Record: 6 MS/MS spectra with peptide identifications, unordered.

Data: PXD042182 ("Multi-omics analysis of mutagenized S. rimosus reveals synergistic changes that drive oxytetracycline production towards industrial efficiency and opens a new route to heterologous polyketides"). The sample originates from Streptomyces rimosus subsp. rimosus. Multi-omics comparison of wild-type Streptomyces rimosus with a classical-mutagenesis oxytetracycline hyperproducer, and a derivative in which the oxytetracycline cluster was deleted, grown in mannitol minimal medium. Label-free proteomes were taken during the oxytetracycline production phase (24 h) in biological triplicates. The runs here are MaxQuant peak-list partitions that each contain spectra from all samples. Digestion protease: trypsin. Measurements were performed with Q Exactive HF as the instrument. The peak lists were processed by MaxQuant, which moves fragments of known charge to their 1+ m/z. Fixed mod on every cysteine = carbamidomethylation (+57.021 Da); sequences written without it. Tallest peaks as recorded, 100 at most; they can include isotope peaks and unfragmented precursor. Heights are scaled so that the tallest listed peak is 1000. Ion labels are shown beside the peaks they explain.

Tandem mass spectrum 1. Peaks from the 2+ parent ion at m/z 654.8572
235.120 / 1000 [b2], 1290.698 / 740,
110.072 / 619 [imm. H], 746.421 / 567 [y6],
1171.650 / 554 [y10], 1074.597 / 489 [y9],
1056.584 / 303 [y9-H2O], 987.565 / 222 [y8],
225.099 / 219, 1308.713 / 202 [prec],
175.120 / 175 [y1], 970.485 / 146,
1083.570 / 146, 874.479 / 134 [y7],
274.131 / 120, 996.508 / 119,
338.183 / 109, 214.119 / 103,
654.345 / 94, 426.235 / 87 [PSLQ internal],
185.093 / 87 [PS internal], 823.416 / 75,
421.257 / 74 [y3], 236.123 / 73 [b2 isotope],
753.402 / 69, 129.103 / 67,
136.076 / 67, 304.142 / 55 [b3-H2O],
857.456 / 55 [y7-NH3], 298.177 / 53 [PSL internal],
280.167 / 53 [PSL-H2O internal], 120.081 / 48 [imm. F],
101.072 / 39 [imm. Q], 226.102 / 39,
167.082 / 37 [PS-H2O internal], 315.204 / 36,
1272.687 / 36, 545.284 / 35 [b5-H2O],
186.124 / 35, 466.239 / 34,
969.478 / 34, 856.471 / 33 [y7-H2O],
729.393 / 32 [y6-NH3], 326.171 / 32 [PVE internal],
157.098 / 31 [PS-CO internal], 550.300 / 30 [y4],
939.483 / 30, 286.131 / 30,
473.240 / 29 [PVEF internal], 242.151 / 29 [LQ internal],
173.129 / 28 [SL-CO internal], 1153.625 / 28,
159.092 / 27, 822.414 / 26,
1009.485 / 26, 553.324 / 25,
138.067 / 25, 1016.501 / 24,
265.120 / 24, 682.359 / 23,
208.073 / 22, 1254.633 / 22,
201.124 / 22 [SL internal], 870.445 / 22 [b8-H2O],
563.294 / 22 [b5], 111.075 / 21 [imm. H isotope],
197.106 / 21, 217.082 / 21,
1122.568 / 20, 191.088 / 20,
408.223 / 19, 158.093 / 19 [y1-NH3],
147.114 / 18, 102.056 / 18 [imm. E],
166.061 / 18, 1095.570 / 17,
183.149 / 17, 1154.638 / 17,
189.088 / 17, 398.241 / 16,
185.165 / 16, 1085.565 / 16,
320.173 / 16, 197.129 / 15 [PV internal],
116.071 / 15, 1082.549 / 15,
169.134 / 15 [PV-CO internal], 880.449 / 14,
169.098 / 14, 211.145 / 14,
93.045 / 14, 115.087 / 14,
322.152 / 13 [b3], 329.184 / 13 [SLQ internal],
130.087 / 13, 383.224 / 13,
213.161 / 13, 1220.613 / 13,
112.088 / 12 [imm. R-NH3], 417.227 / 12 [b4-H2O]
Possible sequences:
1. HPSLQPVEFVR (99%)
Theoretical neutral mass: 1307.6986 Da | Backbone bonds with an ion: 8 of 10 | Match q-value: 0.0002 | Taxon: Streptomyces rimosus

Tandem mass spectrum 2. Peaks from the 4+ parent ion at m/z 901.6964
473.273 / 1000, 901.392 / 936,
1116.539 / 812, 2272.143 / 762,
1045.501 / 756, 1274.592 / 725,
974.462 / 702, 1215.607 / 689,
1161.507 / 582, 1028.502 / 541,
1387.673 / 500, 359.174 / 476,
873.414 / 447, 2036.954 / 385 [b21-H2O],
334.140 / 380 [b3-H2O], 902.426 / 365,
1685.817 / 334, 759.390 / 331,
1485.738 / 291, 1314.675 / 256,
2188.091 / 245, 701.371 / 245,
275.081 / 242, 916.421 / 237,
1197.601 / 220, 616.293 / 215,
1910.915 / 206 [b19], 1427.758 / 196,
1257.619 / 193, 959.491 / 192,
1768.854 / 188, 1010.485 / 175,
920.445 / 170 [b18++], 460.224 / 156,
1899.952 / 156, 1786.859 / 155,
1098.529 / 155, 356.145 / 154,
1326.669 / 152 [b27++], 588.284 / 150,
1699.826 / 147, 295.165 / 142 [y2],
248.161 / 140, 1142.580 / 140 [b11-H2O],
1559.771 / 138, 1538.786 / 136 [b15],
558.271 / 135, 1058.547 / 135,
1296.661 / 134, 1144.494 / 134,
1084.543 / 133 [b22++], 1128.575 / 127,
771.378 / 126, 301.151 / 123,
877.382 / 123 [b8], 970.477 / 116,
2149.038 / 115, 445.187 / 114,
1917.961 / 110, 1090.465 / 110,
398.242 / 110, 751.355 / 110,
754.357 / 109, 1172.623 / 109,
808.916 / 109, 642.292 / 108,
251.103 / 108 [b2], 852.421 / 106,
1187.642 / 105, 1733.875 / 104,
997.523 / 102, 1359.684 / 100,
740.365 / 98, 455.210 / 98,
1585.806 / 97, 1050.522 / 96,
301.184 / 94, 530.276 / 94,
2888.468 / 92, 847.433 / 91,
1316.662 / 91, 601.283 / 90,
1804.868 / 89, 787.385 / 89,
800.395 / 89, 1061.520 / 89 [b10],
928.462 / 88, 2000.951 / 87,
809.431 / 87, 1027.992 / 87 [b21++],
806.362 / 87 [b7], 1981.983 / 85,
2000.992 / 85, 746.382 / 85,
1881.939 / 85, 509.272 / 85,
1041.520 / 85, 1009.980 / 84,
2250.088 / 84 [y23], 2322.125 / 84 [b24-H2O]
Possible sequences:
1. YSTPEEVAALVGHLAGDEAGSITAQALNVCGGLGIY (90%)
Theoretical neutral mass: 3602.7563 Da | Backbone bonds with an ion: 12 of 35 | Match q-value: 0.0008 | Taxon: Streptomyces rimosus

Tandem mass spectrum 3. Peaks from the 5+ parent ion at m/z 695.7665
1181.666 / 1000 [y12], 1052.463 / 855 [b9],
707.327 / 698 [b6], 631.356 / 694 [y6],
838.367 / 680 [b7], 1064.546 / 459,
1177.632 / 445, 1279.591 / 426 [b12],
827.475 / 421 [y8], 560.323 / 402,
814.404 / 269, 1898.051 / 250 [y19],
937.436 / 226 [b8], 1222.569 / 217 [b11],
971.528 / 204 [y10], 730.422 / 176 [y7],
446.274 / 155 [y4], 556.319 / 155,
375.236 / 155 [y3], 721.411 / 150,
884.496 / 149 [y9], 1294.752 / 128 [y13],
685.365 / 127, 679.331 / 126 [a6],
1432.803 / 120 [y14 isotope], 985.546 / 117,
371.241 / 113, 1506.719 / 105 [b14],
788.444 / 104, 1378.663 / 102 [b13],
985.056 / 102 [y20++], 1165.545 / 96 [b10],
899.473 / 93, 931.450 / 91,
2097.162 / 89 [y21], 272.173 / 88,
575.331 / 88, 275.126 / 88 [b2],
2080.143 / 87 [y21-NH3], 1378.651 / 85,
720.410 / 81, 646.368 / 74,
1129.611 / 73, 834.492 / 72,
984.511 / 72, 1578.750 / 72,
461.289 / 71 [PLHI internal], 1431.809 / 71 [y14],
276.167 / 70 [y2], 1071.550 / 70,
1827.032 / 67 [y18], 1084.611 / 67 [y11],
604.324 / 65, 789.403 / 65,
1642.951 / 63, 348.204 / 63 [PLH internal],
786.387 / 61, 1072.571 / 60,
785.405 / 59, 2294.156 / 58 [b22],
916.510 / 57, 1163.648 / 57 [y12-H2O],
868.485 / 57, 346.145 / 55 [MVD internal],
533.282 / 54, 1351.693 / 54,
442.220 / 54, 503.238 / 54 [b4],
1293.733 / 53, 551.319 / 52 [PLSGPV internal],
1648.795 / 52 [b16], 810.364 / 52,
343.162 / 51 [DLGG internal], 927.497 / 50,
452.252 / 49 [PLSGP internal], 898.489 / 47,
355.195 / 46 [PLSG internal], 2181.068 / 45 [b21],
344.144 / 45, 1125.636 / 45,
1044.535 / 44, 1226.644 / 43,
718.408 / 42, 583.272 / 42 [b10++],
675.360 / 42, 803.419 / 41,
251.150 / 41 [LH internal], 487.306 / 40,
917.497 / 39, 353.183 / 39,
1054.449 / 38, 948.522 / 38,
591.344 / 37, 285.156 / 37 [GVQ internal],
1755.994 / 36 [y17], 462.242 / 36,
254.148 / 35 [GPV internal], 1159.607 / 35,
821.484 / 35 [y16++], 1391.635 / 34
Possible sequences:
1. HHDLGFMVDLGGVQAAANPLHIPLSGPVANAVTR (99%)
Theoretical neutral mass: 3473.7990 Da | Backbone bonds with an ion: 27 of 33 | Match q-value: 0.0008 | Taxon: Streptomyces rimosus

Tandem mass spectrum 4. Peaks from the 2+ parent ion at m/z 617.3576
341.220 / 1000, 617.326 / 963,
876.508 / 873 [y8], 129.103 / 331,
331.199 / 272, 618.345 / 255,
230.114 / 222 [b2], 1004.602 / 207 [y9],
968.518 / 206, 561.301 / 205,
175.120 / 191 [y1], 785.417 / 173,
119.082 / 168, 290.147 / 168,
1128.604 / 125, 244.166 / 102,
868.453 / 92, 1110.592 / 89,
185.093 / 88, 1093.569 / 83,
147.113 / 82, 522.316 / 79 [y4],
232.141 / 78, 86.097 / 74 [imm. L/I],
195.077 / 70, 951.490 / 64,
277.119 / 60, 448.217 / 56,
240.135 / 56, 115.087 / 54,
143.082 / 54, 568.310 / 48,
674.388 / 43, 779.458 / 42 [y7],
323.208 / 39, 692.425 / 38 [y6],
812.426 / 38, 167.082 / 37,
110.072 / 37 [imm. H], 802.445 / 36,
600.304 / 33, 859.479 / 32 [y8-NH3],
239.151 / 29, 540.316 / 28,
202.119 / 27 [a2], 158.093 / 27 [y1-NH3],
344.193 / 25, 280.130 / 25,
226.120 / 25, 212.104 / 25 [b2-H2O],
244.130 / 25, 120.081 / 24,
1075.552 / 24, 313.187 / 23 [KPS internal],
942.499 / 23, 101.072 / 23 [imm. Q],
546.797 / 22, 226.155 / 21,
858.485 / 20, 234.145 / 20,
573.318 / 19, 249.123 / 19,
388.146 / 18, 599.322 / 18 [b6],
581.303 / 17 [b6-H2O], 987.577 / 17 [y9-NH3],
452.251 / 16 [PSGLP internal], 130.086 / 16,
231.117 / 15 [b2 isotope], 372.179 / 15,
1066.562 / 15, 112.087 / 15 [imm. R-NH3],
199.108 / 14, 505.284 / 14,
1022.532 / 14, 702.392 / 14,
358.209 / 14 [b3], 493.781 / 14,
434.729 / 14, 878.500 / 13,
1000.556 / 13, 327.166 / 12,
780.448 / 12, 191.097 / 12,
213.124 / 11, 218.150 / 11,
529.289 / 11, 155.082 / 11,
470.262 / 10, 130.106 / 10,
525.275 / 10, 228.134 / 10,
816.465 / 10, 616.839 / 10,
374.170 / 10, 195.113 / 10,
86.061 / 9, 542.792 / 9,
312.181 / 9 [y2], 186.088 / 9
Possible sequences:
1. TQKPSGLPIHR (99%)
Theoretical neutral mass: 1232.6990 Da | Backbone bonds with an ion: 8 of 10 | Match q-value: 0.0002 | Taxon: Streptomyces rimosus

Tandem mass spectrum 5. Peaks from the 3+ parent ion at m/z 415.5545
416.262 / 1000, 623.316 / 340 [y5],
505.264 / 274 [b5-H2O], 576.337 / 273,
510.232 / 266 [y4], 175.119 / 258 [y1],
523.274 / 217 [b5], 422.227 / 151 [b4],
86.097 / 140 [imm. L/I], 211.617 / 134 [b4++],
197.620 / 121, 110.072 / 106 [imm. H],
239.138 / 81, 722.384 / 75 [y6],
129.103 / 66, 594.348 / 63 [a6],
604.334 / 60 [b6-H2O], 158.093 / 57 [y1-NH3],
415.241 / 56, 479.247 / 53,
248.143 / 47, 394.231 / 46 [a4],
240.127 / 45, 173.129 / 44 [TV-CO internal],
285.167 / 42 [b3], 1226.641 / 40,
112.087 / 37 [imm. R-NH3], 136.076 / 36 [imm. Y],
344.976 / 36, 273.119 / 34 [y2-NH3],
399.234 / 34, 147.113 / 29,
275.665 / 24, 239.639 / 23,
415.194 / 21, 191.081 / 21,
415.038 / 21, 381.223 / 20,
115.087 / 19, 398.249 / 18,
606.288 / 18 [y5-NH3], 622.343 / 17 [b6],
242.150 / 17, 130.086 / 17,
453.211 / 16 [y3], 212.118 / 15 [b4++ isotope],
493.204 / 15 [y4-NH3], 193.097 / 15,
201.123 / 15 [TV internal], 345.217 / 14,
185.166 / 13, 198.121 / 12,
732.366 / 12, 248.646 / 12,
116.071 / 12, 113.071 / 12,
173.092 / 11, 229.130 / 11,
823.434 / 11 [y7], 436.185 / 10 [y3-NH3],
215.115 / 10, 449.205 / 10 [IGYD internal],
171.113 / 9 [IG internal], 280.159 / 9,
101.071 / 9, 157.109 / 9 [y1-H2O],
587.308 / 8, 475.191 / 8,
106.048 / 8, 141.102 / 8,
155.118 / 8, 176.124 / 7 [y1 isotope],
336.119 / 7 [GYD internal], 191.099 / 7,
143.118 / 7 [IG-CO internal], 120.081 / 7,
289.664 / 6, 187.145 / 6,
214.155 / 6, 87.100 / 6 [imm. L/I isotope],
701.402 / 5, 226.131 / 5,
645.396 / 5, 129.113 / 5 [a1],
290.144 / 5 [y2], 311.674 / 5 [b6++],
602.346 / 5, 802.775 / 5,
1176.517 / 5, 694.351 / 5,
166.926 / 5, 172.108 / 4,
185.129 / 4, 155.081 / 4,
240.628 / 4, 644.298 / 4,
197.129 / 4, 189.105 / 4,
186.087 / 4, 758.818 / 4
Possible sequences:
1. RAGHTVIGYDR (99%)
Theoretical neutral mass: 1243.6422 Da | Backbone bonds with an ion: 8 of 10 | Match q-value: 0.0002 | Taxon: Streptomyces rimosus

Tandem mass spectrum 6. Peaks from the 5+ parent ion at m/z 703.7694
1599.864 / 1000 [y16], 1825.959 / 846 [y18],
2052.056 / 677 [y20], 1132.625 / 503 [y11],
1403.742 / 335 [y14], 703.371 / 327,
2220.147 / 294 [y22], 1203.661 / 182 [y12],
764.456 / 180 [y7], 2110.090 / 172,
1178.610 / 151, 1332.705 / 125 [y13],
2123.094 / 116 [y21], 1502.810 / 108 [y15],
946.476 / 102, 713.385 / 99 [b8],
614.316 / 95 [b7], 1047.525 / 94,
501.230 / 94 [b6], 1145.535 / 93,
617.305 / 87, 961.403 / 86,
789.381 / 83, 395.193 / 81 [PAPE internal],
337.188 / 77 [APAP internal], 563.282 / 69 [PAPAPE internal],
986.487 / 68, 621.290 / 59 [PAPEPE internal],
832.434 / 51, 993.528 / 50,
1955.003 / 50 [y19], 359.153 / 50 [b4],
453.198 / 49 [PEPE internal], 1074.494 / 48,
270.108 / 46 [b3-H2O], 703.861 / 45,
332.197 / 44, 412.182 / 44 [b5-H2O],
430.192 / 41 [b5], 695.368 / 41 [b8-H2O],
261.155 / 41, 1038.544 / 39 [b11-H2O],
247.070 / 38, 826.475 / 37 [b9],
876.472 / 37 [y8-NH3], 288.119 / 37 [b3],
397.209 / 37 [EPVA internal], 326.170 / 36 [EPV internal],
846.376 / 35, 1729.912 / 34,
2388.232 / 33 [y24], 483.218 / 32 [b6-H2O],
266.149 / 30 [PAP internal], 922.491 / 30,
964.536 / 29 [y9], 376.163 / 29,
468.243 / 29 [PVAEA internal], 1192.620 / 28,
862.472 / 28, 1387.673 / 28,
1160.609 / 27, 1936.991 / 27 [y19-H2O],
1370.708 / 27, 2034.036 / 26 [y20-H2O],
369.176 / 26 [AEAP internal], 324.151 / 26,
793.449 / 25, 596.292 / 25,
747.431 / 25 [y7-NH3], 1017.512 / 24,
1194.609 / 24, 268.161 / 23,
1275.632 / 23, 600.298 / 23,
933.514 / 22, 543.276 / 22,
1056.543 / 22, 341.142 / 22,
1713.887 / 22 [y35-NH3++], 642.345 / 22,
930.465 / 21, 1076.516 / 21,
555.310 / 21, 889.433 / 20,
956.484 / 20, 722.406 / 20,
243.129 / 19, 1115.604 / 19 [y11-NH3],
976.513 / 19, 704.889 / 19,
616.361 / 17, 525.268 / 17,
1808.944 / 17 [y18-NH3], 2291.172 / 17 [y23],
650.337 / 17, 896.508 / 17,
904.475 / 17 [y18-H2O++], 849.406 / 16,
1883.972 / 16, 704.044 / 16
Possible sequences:
1. ASEAAAIVLETAPAPAPEPEPVAEAPAAEPAPARPR (99%)
Theoretical neutral mass: 3513.8104 Da | Backbone bonds with an ion: 22 of 35 | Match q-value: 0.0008 | Taxon: Streptomyces rimosus